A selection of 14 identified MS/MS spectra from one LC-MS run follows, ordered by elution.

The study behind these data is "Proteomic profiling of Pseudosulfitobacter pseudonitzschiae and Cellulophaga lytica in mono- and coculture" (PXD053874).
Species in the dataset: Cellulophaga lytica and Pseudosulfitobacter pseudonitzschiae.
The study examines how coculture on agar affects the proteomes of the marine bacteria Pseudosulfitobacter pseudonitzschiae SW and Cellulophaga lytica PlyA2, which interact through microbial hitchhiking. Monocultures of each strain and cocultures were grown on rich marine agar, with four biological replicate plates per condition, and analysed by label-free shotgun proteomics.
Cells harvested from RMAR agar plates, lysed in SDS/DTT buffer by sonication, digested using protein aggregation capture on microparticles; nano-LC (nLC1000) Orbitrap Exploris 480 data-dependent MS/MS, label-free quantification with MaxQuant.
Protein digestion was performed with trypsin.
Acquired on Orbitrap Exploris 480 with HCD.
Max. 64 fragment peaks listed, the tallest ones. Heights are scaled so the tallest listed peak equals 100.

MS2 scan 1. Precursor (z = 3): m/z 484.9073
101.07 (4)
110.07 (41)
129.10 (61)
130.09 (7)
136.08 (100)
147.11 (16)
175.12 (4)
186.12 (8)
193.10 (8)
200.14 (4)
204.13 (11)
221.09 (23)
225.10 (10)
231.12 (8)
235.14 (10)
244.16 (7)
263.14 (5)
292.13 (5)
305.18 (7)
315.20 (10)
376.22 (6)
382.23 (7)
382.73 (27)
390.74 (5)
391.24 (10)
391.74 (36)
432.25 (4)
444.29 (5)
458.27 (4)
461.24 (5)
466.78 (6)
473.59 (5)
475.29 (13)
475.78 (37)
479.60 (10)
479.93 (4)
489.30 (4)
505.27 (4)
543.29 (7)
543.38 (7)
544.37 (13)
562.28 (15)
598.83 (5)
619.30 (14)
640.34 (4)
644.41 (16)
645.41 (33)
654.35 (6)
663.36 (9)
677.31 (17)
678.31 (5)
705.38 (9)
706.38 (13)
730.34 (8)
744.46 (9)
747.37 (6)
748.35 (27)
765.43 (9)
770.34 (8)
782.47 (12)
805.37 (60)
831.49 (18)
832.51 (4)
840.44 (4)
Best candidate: NKATQYQNEAASK
Certainty: confident, 99%
Modifications: none; Bond coverage: 7 of 12; Protein: Outer membrane chaperone Skp (OmpH) (Celly_1948, F0RD69); Order taken from the database: N1-Q5, A11-S12
Ion assignments: {"Q immonium": 101.07, "y1-H2O": 129.10, "y1-NH3": 130.09, "Y immonium": 136.08, "y1": 147.11, "b5-H2O^2": 263.14, "y3": 305.18, "y4": 376.22, "y5": 505.27, "b5": 543.29, "y6": 619.30, "y7-NH3": 730.34, "y7": 747.37}

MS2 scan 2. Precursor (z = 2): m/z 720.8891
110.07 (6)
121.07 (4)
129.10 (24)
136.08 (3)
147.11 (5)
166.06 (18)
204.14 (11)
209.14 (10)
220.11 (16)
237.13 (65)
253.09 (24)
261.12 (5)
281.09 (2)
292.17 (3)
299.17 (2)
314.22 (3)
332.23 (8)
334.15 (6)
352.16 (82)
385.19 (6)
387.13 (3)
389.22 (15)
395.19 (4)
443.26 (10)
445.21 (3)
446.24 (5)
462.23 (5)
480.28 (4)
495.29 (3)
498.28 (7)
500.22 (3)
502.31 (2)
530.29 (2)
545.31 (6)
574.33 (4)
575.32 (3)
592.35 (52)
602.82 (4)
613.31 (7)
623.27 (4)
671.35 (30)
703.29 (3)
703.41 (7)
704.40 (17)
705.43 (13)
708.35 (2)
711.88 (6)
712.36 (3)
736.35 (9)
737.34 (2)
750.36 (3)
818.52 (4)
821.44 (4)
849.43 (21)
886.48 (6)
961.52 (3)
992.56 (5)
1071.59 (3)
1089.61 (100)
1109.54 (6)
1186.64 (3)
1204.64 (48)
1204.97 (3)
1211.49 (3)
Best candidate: VHDPC[+71.0371]ILPYKGK
Certainty: fairly confident, 90%
Protein: Glycosyl hydrolase family 32 domain protein (Celly_0406, F0RIB5)
Ion assignments: {"H immonium": 110.07, "y1-H2O": 129.10, "Y immonium": 136.08, "y1": 147.11, "y2": 204.14, "a2": 209.14, "b2": 237.13, "HD internal": 253.09, "PY internal": 261.12, "YK internal": 292.17, "y3-H2O": 314.22, "y3": 332.23, "b3-H2O": 334.15, "b3": 352.16, "PC[+71.0371]I internal": 385.19, "PYK internal": 389.22, "y4": 495.29, "PC[+71.0371]IL internal": 498.28, "DPC[+71.0371]I internal": 500.22, "LPYK internal": 502.31, "y9^2": 545.31, "y5-NH3": 575.32, "y5": 592.35, "y10^2": 602.82, "b5": 623.27, "y11^2": 671.35, "y6": 705.43, "a6": 708.35, "parent-H2O^2": 711.88, "b6": 736.35, "y7": 818.52, "b7": 849.43, "y8": 992.56, "y9": 1089.61, "b9": 1109.54, "y10-H2O": 1186.64, "y10": 1204.64}

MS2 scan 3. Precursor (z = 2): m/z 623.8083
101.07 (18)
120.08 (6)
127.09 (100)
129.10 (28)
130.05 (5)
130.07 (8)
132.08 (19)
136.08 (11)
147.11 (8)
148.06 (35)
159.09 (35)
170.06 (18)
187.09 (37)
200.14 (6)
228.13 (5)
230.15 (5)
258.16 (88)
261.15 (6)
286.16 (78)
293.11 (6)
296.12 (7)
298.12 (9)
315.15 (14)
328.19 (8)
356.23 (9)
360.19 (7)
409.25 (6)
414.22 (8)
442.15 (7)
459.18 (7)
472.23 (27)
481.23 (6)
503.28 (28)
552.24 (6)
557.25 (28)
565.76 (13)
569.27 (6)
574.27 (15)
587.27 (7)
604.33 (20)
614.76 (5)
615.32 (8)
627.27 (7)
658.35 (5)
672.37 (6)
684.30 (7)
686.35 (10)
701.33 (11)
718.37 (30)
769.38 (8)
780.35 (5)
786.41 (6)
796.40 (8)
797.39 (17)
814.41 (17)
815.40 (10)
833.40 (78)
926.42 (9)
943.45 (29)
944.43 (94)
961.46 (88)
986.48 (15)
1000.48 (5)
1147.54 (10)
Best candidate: VWQDNTKGGIE
Certainty: confident, 99%
Modifications: none; Bond coverage: 8 of 10; Protein: Small ribosomal subunit protein uS2 (rpsB, F0RC28); Order taken from the database: K7-G9
Ion assignments: {"Q immonium": 101.07, "y1-H2O": 130.05, "y1": 148.06, "W immonium": 159.09, "GGI internal": 228.13, "TK internal": 230.15, "a2": 258.16, "y2": 261.15, "b2": 286.16, "WQ internal": 315.15, "KGGI internal": 356.23, "b3": 414.22, "y9-H2O^2": 472.23, "y9^2": 481.23, "y5": 503.28, "y10-NH3^2": 565.76, "y10^2": 574.27, "y6": 604.33, "y7": 718.37, "y8": 833.40, "y9-H2O": 943.45, "y9-NH3": 944.43, "y9": 961.46, "b9": 986.48, "y10": 1147.54}

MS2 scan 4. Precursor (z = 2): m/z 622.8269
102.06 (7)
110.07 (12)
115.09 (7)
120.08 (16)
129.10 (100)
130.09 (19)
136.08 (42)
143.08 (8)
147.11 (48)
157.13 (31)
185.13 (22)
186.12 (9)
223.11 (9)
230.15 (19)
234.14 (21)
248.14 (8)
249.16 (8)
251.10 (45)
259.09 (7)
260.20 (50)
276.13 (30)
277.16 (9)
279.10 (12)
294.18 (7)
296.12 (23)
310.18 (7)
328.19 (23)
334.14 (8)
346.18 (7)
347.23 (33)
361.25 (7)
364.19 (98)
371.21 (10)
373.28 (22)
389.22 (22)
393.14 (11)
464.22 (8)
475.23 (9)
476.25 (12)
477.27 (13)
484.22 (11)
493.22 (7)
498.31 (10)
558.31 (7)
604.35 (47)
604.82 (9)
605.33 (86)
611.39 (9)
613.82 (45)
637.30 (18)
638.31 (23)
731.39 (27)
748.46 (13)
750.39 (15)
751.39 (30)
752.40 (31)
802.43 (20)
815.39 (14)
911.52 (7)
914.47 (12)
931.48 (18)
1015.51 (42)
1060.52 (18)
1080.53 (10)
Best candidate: EGFYHIHTIK
Certainty: confident, 99%
Modifications: none; Bond coverage: 8 of 9; Protein: Peptidase T (pepT, F0RG00); Order taken from the database: G2-F3
Ion assignments: {"a1": 102.06, "H immonium": 110.07, "F immonium": 120.08, "y1-H2O": 129.10, "y1-NH3": 130.09, "Y immonium": 136.08, "y1": 147.11, "y2": 260.20, "b3": 334.14, "y3": 361.25, "b8-H2O^2": 484.22, "b8^2": 493.22, "y4": 498.31, "y9^2": 558.31, "y5": 611.39, "parent-H2O^2": 613.82, "y6": 748.46, "y7": 911.52, "b9-H2O": 1080.53}

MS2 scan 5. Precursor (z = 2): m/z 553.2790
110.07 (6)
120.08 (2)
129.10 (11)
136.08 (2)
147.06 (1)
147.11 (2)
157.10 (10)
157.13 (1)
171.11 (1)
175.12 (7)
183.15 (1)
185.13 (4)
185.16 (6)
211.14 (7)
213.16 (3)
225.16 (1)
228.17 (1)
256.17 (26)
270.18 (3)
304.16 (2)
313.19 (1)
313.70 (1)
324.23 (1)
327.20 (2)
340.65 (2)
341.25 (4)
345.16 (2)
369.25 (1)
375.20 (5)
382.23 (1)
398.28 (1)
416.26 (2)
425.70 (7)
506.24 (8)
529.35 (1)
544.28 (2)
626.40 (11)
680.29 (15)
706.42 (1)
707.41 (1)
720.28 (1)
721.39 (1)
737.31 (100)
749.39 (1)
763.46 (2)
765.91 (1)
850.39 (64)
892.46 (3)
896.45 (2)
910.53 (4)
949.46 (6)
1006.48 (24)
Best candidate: VGVLGC[+71.0371]MAER
Certainty: fairly confident, 90%
Protein: tRNA-2-methylthio-N(6)-dimethylallyladenosine synthase (miaB, F0RCB9)
Ion assignments: {"a2": 129.10, "b2": 157.10, "LG internal": 171.11, "y1": 175.12, "VL-CO internal": 185.16, "VL internal": 213.16, "a3": 228.17, "b3": 256.17, "GVL internal": 270.18, "y2": 304.16, "GVLG internal": 327.20, "y5^2": 340.65, "a4": 341.25, "b4": 369.25, "y3": 375.20, "y7^2": 425.70, "y4": 506.24, "parent-H2O^2": 544.28, "y5": 680.29, "y6-NH3": 720.28, "y6": 737.31, "y7": 850.39, "y8": 949.46, "y9": 1006.48}
Apparently also in the isolation window: KSGEAYIFHPIAVAR, 3+, precursor 553.64. Ions: y4 416.26, y5 529.35, y6 626.40, b7 749.39, y7 763.46, b8 896.45, y8 910.53

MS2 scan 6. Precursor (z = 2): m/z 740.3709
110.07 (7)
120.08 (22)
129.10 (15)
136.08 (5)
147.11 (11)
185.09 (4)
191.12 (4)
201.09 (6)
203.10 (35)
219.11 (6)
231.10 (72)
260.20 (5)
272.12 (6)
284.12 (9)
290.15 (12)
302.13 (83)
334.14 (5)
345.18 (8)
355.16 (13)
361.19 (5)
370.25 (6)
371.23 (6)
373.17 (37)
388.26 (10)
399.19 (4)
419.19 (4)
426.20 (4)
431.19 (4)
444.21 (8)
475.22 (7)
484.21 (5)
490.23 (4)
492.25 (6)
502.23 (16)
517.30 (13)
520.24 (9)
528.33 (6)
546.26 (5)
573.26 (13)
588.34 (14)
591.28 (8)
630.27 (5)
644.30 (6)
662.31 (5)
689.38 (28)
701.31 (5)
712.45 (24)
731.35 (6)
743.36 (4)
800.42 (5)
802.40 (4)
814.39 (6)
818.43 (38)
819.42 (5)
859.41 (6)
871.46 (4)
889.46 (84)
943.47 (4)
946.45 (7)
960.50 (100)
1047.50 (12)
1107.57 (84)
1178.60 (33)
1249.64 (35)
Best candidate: TEAAFAAETAEQIK
Certainty: confident, 99%
Modifications: none; Bond coverage: 12 of 13; Protein: peptidylprolyl isomerase (Celly_0268, F0RH65); Order taken from the database: T1-E2
Ion assignments: {"F immonium": 120.08, "y1-H2O": 129.10, "y1": 147.11, "AF-CO internal": 191.12, "EA internal": 201.09, "a2": 203.10, "AF internal": 219.11, "b2": 231.10, "y2": 260.20, "EAA internal": 272.12, "b3-H2O": 284.12, "AAF internal": 290.15, "b3": 302.13, "a4": 345.18, "b4-H2O": 355.16, "AAFA internal": 361.19, "y3-H2O": 370.25, "y3-NH3": 371.23, "b4": 373.17, "y3": 388.26, "EAAF internal": 419.19, "a5": 492.25, "b5-H2O": 502.23, "y4": 517.30, "b5": 520.24, "b6-H2O": 573.26, "y5": 588.34, "b6": 591.28, "b7-H2O": 644.30, "b7": 662.31, "y6": 689.38, "y7-H2O": 800.42, "y7": 818.43, "y8-H2O": 871.46, "y8": 889.46, "y9-NH3": 943.47, "y9": 960.50, "y10": 1107.57, "y11": 1178.60, "y12": 1249.64}

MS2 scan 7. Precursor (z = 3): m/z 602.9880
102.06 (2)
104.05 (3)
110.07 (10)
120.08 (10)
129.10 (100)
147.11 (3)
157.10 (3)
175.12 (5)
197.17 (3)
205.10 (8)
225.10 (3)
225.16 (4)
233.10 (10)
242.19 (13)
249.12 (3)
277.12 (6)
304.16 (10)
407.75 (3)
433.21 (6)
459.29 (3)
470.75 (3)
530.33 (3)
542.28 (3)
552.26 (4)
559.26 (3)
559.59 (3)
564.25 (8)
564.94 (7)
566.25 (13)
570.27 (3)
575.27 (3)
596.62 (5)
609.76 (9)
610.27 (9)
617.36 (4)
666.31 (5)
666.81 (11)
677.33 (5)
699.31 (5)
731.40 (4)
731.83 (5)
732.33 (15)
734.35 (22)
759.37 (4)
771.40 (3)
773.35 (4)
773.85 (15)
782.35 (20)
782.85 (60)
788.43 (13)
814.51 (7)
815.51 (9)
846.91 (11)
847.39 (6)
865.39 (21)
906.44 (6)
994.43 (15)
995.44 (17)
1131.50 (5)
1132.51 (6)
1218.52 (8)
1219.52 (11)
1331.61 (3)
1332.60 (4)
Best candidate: LAKEEGMFLGNSAGAAIK
Certainty: fairly confident, 90%
Modifications: none; Bond coverage: 8 of 17; Protein: Cysteine synthase (Celly_2204, F0RFQ0); Order taken from the database: L1-M7, G14-I17
Ion assignments: {"E immonium": 102.06, "M immonium": 104.05, "F immonium": 120.08, "y1-H2O": 129.10, "y1": 147.11, "y5": 459.29, "y6": 530.33, "y7": 617.36, "y8": 731.40, "b7": 759.37, "y9-NH3": 771.40, "y9": 788.43, "b8": 906.44}
Apparently also in the isolation window: LKTMLSHEMGLMEER, 3+, precursor 602.30. Ions: y1 175.12, b2 242.19, y2 304.16, y3 433.21, y4 564.25, y5 677.33, y6 734.35, y7 865.39, y8 994.43, y10 1218.52, y11 1331.61

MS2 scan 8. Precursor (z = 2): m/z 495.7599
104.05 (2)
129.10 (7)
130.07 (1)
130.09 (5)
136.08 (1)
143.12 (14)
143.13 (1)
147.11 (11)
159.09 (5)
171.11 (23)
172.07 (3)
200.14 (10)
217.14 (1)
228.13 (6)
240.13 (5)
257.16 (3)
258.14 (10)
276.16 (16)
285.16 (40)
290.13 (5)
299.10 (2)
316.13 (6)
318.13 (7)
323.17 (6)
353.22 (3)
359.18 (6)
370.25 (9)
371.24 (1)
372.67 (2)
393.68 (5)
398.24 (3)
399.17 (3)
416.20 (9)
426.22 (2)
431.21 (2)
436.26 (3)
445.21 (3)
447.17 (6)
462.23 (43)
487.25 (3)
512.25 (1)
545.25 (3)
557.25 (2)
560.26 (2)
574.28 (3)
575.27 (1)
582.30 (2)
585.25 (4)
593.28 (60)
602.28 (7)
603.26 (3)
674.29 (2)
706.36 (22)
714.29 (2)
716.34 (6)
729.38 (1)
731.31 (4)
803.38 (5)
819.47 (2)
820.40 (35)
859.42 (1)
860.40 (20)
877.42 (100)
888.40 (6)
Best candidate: LGNIMWEK
Certainty: confident, 99%
Modifications: none; Bond coverage: 7 of 7; Protein: succinate dehydrogenase (Celly_1407, F0RHX0); Order taken from the database: none
Ion assignments: {"M immonium": 104.05, "y1-H2O": 129.10, "y1-NH3": 130.09, "a2": 143.12, "y1": 147.11, "W immonium": 159.09, "b2": 171.11, "GN internal": 172.07, "NI-CO internal": 200.14, "NI internal": 228.13, "a3": 257.16, "y2-H2O": 258.14, "y2": 276.16, "b3": 285.16, "MW-CO internal": 290.13, "WE internal": 316.13, "MW internal": 318.13, "NIM internal": 359.18, "a4": 370.25, "b4": 398.24, "GNIM internal": 416.20, "IMW internal": 431.21, "y3-NH3": 445.21, "MWE internal": 447.17, "y3": 462.23, "parent-NH3^2": 487.25, "b5-NH3": 512.25, "IMWE internal": 560.26, "y4-H2O": 575.27, "y4": 593.28, "y5": 706.36, "y6-NH3": 803.38, "y6": 820.40, "y7-H2O": 859.42, "y7-NH3": 860.40, "y7": 877.42}

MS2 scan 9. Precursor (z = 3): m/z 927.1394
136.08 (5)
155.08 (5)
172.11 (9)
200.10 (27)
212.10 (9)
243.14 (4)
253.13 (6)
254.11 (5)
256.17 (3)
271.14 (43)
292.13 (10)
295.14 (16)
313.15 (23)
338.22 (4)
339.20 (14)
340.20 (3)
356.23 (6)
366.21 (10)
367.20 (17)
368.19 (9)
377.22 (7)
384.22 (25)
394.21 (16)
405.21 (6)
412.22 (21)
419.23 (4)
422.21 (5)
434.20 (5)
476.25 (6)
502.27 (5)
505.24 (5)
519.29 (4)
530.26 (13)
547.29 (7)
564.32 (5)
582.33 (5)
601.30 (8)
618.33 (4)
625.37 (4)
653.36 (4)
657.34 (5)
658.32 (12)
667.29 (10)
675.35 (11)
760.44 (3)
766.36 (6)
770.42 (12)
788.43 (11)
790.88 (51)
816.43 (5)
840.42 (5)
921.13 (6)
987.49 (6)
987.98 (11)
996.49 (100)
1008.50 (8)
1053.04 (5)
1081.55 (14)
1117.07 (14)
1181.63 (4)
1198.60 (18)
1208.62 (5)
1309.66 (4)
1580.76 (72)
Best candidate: QAAIYAGIPNTVPC[+71.0371]TTVNKVC[+71.0371]ASGMK
Certainty: fairly confident, 90%
Protein: acetyl-CoA C-acetyltransferase (Celly_2417, F0RHG8)
Ion assignments: {"Y immonium": 136.08, "a2": 172.11, "b2": 200.10, "PN internal": 212.10, "a3": 243.14, "b3-H2O": 253.13, "b3-NH3": 254.11, "AAI internal": 256.17, "b3": 271.14, "YAG internal": 292.13, "PNT-H2O internal": 295.14, "PNT internal": 313.15, "AGIP internal": 339.20, "a4": 356.23, "b4-H2O": 366.21, "b4-NH3": 367.20, "b4": 384.22, "IYAG internal": 405.21, "PNTV internal": 412.22, "AAIY internal": 419.23, "y4": 422.21, "a5": 519.29, "b5-NH3": 530.26, "b5": 547.29, "b6-NH3": 601.30, "b6": 618.33, "b7-H2O": 657.34, "b7-NH3": 658.32, "y6": 667.29, "b7": 675.35, "a8": 760.44, "y7": 766.36, "b8-H2O": 770.42, "b8": 788.43, "y14^2": 790.88, "y15^2": 840.42, "parent-H2O^3": 921.13, "y18-H2O^2": 987.49, "y18-NH3^2": 987.98, "y18^2": 996.49, "y9": 1008.50, "y19^2": 1053.04, "y20^2": 1081.55, "y21^2": 1117.07, "b12-H2O": 1181.63, "y22^2": 1198.60, "y11": 1208.62, "y12": 1309.66, "y14": 1580.76}

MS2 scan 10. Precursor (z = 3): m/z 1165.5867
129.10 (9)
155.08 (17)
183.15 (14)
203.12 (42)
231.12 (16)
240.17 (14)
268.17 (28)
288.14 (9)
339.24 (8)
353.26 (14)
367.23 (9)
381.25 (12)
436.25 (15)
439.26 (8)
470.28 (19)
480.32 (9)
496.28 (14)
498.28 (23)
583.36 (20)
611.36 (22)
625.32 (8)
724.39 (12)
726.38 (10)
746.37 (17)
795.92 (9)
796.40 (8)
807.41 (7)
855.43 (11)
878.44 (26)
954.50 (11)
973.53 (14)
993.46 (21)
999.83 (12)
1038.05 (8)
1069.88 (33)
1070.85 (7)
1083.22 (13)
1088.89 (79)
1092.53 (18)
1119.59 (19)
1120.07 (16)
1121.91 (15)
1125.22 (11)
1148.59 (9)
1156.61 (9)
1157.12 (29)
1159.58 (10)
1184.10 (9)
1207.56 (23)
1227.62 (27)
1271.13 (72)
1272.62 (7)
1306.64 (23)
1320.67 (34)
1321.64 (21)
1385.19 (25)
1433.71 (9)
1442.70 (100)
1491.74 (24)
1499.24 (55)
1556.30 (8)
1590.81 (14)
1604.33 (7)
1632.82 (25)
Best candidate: MVGPIIDEVSSEYEGKAVVGKVDVDANQEFAAK
Certainty: confident, 99%
Modifications: none; Bond coverage: 22 of 32; Protein: Thioredoxin (Celly_0856, F0RD01); Order taken from the database: P4-I5, G15-V18, G20-K21, N27-E29, F30-K33
Ion assignments: {"y1-H2O": 129.10, "GP internal": 155.08, "a2": 203.12, "b2": 231.12, "GPI internal": 268.17, "b3": 288.14, "VGPI internal": 367.23, "GPII internal": 381.25, "y4": 436.25, "PIID internal": 439.26, "a5": 470.28, "b5": 498.28, "a6": 583.36, "b6": 611.36, "b7": 726.38, "y14^2": 746.37, "y15^2": 795.92, "y7": 807.41, "b8": 855.43, "y8": 878.44, "b9": 954.50, "y19^2": 973.53, "y9": 993.46, "y20^2": 1038.05, "y30^3": 1069.88, "y31^3": 1088.89, "y10": 1092.53, "y21^2": 1119.59, "y32^3": 1121.91, "parent-H2O^3": 1159.58, "y22^2": 1184.10, "y11": 1207.56, "y23^2": 1227.62, "y24^2": 1271.13, "y12": 1306.64, "y25^2": 1320.67, "y26^2": 1385.19, "y27-H2O^2": 1433.71, "y27^2": 1442.70, "y14": 1491.74, "y28^2": 1499.24, "y15": 1590.81, "y30^2": 1604.33, "y31^2": 1632.82}

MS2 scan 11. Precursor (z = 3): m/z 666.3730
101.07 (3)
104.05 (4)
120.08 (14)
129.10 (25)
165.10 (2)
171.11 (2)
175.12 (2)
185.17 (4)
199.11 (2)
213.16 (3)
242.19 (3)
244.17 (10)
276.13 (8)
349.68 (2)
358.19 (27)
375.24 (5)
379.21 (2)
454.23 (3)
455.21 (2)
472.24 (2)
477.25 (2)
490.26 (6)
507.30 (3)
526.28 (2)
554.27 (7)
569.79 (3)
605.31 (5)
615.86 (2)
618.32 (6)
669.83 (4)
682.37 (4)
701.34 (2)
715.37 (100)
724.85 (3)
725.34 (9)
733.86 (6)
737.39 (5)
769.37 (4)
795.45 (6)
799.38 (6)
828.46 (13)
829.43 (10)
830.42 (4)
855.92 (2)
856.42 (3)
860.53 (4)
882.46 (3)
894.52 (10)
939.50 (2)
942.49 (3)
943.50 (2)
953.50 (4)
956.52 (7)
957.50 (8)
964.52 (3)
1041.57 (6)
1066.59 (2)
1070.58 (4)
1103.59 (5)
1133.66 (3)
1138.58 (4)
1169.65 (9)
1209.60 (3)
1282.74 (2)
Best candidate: VLKPGGWGVFQIPQDLSR
Certainty: confident, 99%
Modifications: none; Bond coverage: 10 of 17; Protein: Methyltransferase type 11 (Celly_0622, F0RB55); Order taken from the database: V1-L2, K3-G8, L16-S17
Ion assignments: {"Q immonium": 101.07, "F immonium": 120.08, "y1": 175.12, "a2": 185.17, "b2": 213.16, "LK internal": 242.19, "FQ internal": 276.13, "y6-NH3^2": 349.68, "y6^2": 358.19, "y3": 375.24, "IPQD internal": 454.23, "PGGWG internal": 455.21, "y4": 490.26, "PGGWGV internal": 554.27, "y5": 618.32, "y6": 715.37, "b8": 795.45, "y7": 828.46, "b9": 894.52, "y8-NH3": 939.50, "y8": 956.52, "y9": 1103.59, "b11": 1169.65, "b12": 1282.74}

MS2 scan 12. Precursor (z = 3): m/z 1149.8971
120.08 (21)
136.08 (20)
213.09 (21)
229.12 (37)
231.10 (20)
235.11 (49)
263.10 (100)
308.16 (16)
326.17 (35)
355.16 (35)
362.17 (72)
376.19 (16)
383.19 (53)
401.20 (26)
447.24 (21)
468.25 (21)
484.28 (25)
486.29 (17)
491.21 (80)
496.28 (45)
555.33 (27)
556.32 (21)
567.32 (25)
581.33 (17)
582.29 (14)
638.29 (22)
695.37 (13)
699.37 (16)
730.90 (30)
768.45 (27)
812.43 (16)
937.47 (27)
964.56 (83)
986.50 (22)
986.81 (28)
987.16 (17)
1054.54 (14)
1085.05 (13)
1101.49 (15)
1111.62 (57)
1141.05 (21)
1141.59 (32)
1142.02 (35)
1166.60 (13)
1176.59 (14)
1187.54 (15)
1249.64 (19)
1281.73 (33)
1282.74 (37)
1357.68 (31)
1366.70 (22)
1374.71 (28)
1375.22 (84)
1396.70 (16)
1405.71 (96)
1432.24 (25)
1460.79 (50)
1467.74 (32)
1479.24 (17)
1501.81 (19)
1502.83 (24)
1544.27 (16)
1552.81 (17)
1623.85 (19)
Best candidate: DFVEFPSQFNENWALYPDVLKNYALHYK
Certainty: fairly confident, 90%
Modifications: none; Bond coverage: 9 of 27; Protein: Dipeptidyl carboxypeptidase (Celly_2846, F0RBL3); Order taken from the database: D1-F2, P6-Q8, F9-E11, N12-L15, P17-L25, H26-K28
Ion assignments: {"F immonium": 120.08, "Y immonium": 136.08, "a2": 235.11, "b2": 263.10, "b3": 362.17, "FVE internal": 376.19, "y3": 447.24, "b4": 491.21, "b5": 638.29, "y12^2": 730.90, "y13^2": 812.43, "y17^2": 1054.54, "y20^2": 1249.64, "y23-H2O^2": 1396.70, "y23^2": 1405.71, "y12": 1460.79, "y24^2": 1479.24, "y13": 1623.85}

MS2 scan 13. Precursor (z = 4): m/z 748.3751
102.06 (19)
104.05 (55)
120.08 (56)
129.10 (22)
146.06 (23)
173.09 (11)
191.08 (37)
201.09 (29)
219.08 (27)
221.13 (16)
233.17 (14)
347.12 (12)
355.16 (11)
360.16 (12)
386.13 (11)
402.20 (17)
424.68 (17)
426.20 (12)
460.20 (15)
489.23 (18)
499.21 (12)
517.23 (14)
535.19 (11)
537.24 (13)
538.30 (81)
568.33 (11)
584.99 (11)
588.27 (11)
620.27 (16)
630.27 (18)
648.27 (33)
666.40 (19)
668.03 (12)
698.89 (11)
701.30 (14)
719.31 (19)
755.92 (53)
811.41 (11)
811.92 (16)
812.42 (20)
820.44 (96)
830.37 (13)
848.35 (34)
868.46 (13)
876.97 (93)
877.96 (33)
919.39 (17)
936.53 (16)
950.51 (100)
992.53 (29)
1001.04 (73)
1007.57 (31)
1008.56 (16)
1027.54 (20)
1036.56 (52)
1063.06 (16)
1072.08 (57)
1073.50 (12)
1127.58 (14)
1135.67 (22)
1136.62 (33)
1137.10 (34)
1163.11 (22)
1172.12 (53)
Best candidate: MSGSDGIAEAATFIENNFKANGVKPFFK
Certainty: confident, 99%
Modifications: none; Bond coverage: 18 of 27; Protein: Peptidase M28 (Celly_2073, F0REB9); Order taken from the database: M1-S2, G3-G6, N17-F18, N21-V23, F26-K28
Ion assignments: {"E immonium": 102.06, "M immonium": 104.05, "F immonium": 120.08, "y1-H2O": 129.10, "AT internal": 173.09, "a2": 191.08, "AE internal": 201.09, "b2": 219.08, "y3^2": 221.13, "SGSD internal": 347.12, "b6": 535.19, "y4": 538.30, "y10^2": 568.33, "y15^3": 584.99, "a7": 620.27, "b7": 648.27, "y5": 666.40, "y12^2": 698.89, "b8-H2O": 701.30, "b8": 719.31, "y13^2": 755.92, "y14-NH3^2": 811.92, "y14-NH3^2 13C": 812.42, "y14^2": 820.44, "b9": 848.35, "y15^2": 876.97, "b10": 919.39, "y8": 936.53, "y16^2": 950.51, "y17-NH3^2": 992.53, "y17^2": 1001.04, "y9": 1007.57, "y18^2": 1036.56, "y19^2": 1072.08, "y20-H2O^2": 1127.58, "y10": 1135.67, "y21-H2O^2": 1163.11, "y21^2": 1172.12}

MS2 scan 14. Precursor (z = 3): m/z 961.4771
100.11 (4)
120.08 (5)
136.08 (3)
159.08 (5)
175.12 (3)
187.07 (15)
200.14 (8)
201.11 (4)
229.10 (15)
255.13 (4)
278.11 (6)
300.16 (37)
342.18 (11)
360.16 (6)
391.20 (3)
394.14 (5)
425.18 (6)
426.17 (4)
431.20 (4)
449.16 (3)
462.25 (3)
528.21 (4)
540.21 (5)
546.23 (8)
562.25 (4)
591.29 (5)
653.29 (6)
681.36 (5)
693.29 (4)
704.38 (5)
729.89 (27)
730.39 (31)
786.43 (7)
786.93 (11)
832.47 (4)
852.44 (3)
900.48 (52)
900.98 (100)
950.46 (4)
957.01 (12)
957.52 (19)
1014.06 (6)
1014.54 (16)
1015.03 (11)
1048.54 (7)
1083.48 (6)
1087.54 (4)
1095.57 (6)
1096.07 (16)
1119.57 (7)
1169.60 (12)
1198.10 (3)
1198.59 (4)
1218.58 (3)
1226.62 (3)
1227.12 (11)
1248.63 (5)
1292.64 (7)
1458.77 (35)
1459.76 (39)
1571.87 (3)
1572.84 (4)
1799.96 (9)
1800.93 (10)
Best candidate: DALMDFYNLPMLPLEASEKIEC[+71.0371]IR
Certainty: fairly confident, 90%
Protein: 3-deoxy-manno-octulosonate cytidylyltransferase (kdsB, F0RIQ1)
Ion assignments: {"F immonium": 120.08, "Y immonium": 136.08, "a2": 159.08, "y1": 175.12, "b2": 187.07, "PM-CO internal": 201.11, "PM internal": 229.10, "YN internal": 278.11, "b3": 300.16, "LPM internal": 342.18, "LMD internal": 360.16, "YNL internal": 391.20, "MDF internal": 394.14, "FYN internal": 425.18, "b4": 431.20, "y3": 462.25, "b5-H2O": 528.21, "DFYN internal": 540.21, "b5": 546.23, "y4": 591.29, "y11^2": 681.36, "b6": 693.29, "y5": 704.38, "y12^2": 729.89, "y12^2 13C": 730.39, "y13^2": 786.43, "y6": 832.47, "y15^2": 900.48, "y15^2 13C": 900.98, "y16^2": 957.01, "y8": 1048.54, "b9": 1083.48, "y18^2": 1095.57, "y9": 1119.57, "y20^2": 1226.62, "y10": 1248.63, "y12": 1458.77, "y12 13C": 1459.76, "y13": 1571.87, "y15": 1799.96}